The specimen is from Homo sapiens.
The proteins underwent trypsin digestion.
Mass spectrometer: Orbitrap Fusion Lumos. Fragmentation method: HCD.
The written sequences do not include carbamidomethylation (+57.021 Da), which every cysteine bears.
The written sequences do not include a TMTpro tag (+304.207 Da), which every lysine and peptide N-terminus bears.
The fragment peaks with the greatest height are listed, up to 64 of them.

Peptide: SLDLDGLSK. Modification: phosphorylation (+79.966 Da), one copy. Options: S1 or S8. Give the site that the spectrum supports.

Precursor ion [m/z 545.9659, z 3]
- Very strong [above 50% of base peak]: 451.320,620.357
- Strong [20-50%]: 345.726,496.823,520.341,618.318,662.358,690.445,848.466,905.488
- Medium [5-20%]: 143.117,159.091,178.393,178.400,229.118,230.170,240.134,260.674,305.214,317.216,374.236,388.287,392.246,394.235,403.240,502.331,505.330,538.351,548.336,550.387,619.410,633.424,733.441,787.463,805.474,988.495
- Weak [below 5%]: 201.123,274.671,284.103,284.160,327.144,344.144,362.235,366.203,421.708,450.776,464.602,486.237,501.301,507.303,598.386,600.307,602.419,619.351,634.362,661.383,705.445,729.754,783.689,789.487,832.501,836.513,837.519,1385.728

Modification site S8, peptide SLDLDGLS(ph)K. A fit to b3 at 620.357, b5 at 848.466 and b6 at 905.488 is obtained with S8 and not with S1.

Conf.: 0.99
Peak labels: 620.357 (b3), 451.320 (y1), 905.488 (b6), 520.341 (y2-H3PO4), 690.445 (y4-H3PO4), 345.726 (y4-H3PO4++), 848.466 (b5), 618.318 (y2), 733.441 (b4), 633.424 (y3-H3PO4), 505.330 (b2), 260.674 (y2-H3PO4++), 392.246 (b1), 305.214 (intact tag), 317.216 (y3-H3PO4++), 229.118 (internal-LD), 805.474 (y5-H3PO4), 403.240 (y5-H3PO4++), 600.307 (y2-H2O), 201.123 (internal-LD-CO), 344.144 (internal-DLD), 705.445 (a4), 366.203 (y3++)